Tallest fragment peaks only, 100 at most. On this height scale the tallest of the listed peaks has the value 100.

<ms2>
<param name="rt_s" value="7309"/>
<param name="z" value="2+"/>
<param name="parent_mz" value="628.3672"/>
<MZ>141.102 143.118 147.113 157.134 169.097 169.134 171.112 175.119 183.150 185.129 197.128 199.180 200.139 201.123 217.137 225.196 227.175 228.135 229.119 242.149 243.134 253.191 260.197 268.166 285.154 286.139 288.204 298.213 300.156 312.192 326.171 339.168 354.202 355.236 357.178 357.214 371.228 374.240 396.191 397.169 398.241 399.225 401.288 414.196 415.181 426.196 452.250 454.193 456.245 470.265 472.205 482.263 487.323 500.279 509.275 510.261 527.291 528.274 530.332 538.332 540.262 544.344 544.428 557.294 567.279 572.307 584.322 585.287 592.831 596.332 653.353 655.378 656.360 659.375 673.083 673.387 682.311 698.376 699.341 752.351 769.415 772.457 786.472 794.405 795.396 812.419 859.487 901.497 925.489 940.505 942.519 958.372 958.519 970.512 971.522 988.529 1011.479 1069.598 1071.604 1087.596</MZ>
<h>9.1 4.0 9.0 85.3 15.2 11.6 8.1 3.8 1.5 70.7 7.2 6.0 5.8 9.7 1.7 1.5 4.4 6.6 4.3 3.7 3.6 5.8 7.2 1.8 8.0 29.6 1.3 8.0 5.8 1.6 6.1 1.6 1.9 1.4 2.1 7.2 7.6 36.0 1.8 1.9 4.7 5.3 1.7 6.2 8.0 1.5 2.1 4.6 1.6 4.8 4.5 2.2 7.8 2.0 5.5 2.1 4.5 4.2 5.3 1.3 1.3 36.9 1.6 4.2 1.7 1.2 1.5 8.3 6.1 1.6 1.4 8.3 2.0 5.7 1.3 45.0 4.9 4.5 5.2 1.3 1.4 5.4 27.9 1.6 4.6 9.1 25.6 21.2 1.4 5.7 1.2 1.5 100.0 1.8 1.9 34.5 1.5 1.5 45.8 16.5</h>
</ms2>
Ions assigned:
147.113  y1 +K
260.197  y2 +I
374.240  y3 +N
487.323  y4 +I
544.344  y5 +G
673.387  y6 +E
786.472  y7 +I
901.497  y8 +D
958.519  y9 +G
1071.604  y10 +L
185.129  b2 +AL
298.213  b3 +L
355.236  b4 +G
470.265  b5 +D
769.415  b8 +IEG
357.214  y3-NH3
655.378  y6-H2O
656.360  y6-NH3
940.505  y9-H2O
452.250  b5-H2O
157.134  a2
143.118  internal LG-CO
171.112  internal LG
199.180  internal LL-CO
200.139  internal IN-CO
201.123  internal DI-CO
227.175  internal LL
228.135  internal IN
229.119  internal DI
243.134  internal IE
285.154  internal GIN
286.139  internal LGD
300.156  internal IEG
398.241  internal GINI
399.225  internal LLGD
414.196  internal EGIN
415.181  internal GDIE
Peptide: ALLGDIEGINIK (prob. 0.99)
Modified residues: none
Elemental formula: C56H98N14O18
Calculated mass: 1254.7184 Da
Explained intensity: 69%
Backbone bonds with an ion: 10 of 11
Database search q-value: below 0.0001
Observed mass: 1254.720 Da
Order not fixed by the main ion series: A1-L2

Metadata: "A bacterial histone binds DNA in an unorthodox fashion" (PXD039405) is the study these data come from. Sample conditions: organism: Bdellovibrio bacteriovorus; material: cells; extract: whole cell extract; method: Q Exactive, HCD, 120 min gradient. The digest was prepared with trypsin. The technique used to fragment the peptides was HCD.